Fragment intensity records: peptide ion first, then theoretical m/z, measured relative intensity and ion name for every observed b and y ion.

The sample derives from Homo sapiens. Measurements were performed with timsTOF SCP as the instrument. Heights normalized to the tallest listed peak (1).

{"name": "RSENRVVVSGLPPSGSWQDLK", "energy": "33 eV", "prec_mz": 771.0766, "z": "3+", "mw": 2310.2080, "peaks": [[375.224, 0.69, "y3"], [557.780, 0.98, "y10²⁺"], [742.395, 1.00, "b6"], [1026.516, 0.54, "b19²⁺"], [1083.059, 0.65, "b20²⁺"], [1114.553, 0.20, "y10"]]}

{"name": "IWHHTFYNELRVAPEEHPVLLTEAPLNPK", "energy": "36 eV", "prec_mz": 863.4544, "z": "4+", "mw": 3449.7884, "peaks": [[437.230, 0.35, "b3"], [574.288, 0.27, "b4"], [639.382, 1.00, "y6"], [646.385, 0.27, "y12²⁺"], [768.425, 0.55, "y7"], [779.435, 0.43, "y14²⁺"], [869.473, 0.29, "y8"], [982.557, 0.40, "y9"], [1080.524, 0.45, "b17²⁺"], [1095.641, 0.28, "y10"], [1291.762, 0.40, "y12"]]}

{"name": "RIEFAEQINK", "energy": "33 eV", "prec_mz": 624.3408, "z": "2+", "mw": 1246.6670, "peaks": [[261.156, 0.25, "y2"], [374.240, 0.44, "y3"], [399.235, 0.34, "b3"], [502.298, 0.29, "y4"], [546.303, 0.19, "b4"], [617.341, 0.28, "b5"], [631.341, 0.17, "y5"], [702.378, 0.14, "y6"], [746.383, 1.00, "b6"], [849.446, 0.16, "y7"], [874.442, 0.64, "b7"], [978.489, 0.11, "y8"], [987.526, 0.44, "b8"], [1101.569, 0.30, "b9"]]}

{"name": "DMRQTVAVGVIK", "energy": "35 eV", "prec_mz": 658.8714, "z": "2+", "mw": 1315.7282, "peaks": [[260.197, 0.72, "y2"], [359.265, 0.34, "y3"], [403.176, 0.39, "b3"], [416.287, 0.95, "y4"], [515.355, 0.65, "y5"], [531.234, 0.12, "b4"], [586.392, 0.40, "y6"], [632.282, 0.53, "b5"], [685.461, 0.42, "y7"], [731.350, 0.79, "b6"], [786.508, 0.54, "y8"], [802.388, 0.37, "b7"], [901.456, 0.06, "b8"], [958.477, 0.63, "b9"], [1057.546, 1.00, "b10"], [1170.630, 0.61, "b11"]]}

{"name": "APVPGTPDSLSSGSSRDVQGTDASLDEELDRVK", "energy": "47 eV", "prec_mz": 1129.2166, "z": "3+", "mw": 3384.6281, "peaks": [[422.240, 0.55, "b5"], [523.287, 0.57, "b6"], [735.367, 0.40, "b8"], [806.384, 0.42, "b17²⁺"], [935.483, 0.53, "b10"], [945.458, 1.00, "y17²⁺"], [1056.496, 0.51, "b22²⁺"], [1326.141, 0.60, "y25²⁺"]]}

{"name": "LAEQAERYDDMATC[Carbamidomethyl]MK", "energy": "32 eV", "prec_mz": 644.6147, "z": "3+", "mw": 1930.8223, "peaks": [[278.153, 0.30, "y2"], [314.171, 0.35, "b3"], [399.709, 0.26, "b7²⁺"], [438.184, 0.54, "y3"], [442.230, 0.15, "b4"], [513.267, 0.24, "b5"], [538.754, 0.25, "b9²⁺"], [539.232, 0.39, "y4"], [596.267, 0.22, "b10²⁺"], [610.269, 0.32, "y5"], [642.309, 0.27, "b6"], [645.767, 0.38, "y10²⁺"], [661.788, 0.37, "b11²⁺"], [697.306, 0.03, "b12²⁺"], [710.289, 0.36, "y11²⁺"], [741.309, 0.25, "y6"], [745.807, 1.00, "y12²⁺"], [747.830, 0.12, "b13²⁺"], [798.410, 0.07, "b7"], [809.837, 0.57, "y13²⁺"], [856.336, 0.28, "y7"], [874.358, 0.95, "y14²⁺"], [893.366, 0.26, "b15²⁺"], [909.876, 0.95, "y15²⁺"], [961.474, 0.19, "b8"], [971.363, 0.33, "y8"], [1191.528, 0.11, "b10"]]}

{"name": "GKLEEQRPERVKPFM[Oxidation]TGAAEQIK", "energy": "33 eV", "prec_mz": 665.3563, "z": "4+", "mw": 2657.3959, "peaks": [[299.208, 0.60, "b3"], [388.255, 0.35, "y3"], [409.224, 0.88, "y8²⁺"], [517.298, 0.41, "y4"], [534.278, 1.00, "b9²⁺"], [556.276, 0.68, "y10²⁺"], [557.293, 0.32, "b5"], [588.335, 0.18, "y5"], [659.372, 0.57, "y6"], [661.862, 0.87, "b11²⁺"], [716.394, 0.48, "y7"], [817.441, 0.40, "y8"], [841.453, 0.51, "b7"], [987.533, 0.33, "y17²⁺"], [1071.560, 0.75, "b19²⁺"]]}

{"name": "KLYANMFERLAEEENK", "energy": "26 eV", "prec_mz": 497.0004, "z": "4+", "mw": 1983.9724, "peaks": [[390.198, 0.52, "y3"], [405.250, 0.83, "b3"], [476.287, 0.54, "b4"], [494.757, 0.77, "y8²⁺"], [519.241, 0.38, "y4"], [559.278, 1.00, "y9²⁺"], [577.295, 0.85, "b9²⁺"], [590.330, 0.29, "b5"], [632.812, 0.79, "y10²⁺"], [698.332, 0.83, "y11²⁺"], [719.321, 0.85, "y6"], [721.370, 0.49, "b6"]]}

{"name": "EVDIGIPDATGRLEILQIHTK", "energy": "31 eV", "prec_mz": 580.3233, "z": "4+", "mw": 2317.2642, "peaks": [[385.219, 0.67, "y3"], [498.303, 0.34, "y4"], [626.362, 0.58, "y5"], [654.393, 1.00, "y11²⁺"], [740.436, 0.58, "y13²⁺"], [797.949, 0.81, "y14²⁺"], [846.476, 0.34, "y15²⁺"], [846.962, 0.66, "b16²⁺"], [981.573, 0.56, "y8"]]}

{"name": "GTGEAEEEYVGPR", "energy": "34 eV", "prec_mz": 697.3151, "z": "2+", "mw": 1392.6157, "peaks": [[272.172, 0.64, "y2"], [329.193, 1.00, "y3"], [345.140, 0.43, "b4"], [416.178, 0.54, "b5"], [428.262, 0.42, "y4"], [545.220, 0.78, "b6"], [591.325, 0.32, "y5"], [674.263, 0.44, "b7"], [720.367, 0.62, "y6"], [849.410, 0.66, "y7"], [966.369, 0.26, "b9"], [978.453, 0.58, "y8"], [1049.490, 0.36, "y9"], [1065.437, 0.28, "b10"], [1178.532, 0.11, "y10"], [1235.554, 0.15, "y11"]]}

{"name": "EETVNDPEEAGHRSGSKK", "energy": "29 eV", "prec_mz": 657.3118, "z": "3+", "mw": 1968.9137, "peaks": [[428.741, 0.95, "y8²⁺"], [459.209, 0.65, "b4"], [641.829, 1.00, "y12²⁺"], [688.278, 0.45, "b6"], [699.342, 0.87, "y13²⁺"], [756.363, 0.93, "y14²⁺"], [805.898, 0.46, "y15²⁺"], [856.422, 0.99, "y16²⁺"]]}